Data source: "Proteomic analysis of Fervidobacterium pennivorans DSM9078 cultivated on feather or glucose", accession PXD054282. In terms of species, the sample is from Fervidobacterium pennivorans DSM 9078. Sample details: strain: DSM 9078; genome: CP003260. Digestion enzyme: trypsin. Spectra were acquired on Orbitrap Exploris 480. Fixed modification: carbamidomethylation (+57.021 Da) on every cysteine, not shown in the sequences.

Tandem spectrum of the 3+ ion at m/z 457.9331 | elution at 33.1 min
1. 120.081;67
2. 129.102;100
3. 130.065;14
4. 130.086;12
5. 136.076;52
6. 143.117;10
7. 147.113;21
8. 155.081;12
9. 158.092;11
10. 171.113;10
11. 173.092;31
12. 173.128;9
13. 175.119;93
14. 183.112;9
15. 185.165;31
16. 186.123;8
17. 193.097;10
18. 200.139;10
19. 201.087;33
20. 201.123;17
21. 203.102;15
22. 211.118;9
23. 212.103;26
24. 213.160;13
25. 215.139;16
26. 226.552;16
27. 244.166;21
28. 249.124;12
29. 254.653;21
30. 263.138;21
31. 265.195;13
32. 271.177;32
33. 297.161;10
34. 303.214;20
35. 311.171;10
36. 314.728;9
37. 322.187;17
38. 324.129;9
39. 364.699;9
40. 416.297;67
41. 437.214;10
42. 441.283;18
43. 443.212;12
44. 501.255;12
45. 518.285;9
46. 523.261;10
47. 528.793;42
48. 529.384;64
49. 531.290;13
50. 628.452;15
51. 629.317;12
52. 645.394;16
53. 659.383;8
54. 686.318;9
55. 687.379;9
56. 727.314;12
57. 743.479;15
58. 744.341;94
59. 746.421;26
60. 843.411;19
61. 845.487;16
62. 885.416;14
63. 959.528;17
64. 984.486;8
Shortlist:
- ARWSQDVILKR	99%
PTMs: none
Formula: C61H102N20O16
Calculated monoisotopic mass: 1370.7783 Da
Error: -0.6 ppm
Backbone bonds with an ion: 7 of 10
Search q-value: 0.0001
Species: Fervidobacterium pennivorans
Measured neutral mass: 1370.777 Da
Residues whose order the peaks leave open: A1-S4
Assignments:
y1-NH3: 158.092
y1: 175.119
y3-NH3++: 200.139
b2-NH3: 211.118
y4++: 265.195
y2: 303.214
y5++: 314.728
y3: 416.297
b4: 501.255
y4: 529.384
y5: 628.452
b5: 629.317
b6-NH3: 727.314
y6: 743.479
b6: 744.341
b7: 843.411